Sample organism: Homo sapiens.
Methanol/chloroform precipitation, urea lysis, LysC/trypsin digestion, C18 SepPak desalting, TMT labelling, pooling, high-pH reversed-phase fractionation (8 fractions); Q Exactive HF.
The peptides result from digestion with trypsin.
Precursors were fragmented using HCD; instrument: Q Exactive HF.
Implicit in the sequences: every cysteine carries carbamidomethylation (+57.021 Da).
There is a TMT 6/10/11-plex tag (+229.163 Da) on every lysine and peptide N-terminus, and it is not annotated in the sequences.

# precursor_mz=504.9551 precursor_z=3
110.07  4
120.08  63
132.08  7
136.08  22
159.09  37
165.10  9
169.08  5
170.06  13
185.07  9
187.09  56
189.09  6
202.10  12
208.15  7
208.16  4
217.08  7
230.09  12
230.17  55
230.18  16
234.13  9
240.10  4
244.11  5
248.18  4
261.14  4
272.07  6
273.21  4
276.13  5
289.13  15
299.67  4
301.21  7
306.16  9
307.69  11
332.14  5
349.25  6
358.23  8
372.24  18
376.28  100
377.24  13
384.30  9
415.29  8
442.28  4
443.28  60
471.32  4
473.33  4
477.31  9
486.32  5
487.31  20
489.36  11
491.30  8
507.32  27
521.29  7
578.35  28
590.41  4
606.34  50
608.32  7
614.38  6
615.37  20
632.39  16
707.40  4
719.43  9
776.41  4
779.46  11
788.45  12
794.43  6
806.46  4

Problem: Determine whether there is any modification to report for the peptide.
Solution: No, none to report.

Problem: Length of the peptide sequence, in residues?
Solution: 10 amino acid residues.

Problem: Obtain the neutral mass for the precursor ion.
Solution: The m/z less the proton mass (1.00728), all multiplied by 3, is 1511.843 Da.

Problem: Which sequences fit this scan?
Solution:
1. AAAYLSEAMK (0.99)

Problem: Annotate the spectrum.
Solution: 136.08 is Imm-Y, 230.17 is intact tag, 273.21 is a1, 301.21 is b1, 372.24 is b2, 376.28 is y1, 415.29 is a3, 443.28 is b3, 507.32 is y2, 578.35 is y3, 606.34 is b4, 707.40 is y4, 719.43 is b5, 776.41 is y5-H2O, 788.45 is b6-H2O, 794.43 is y5, 806.46 is b6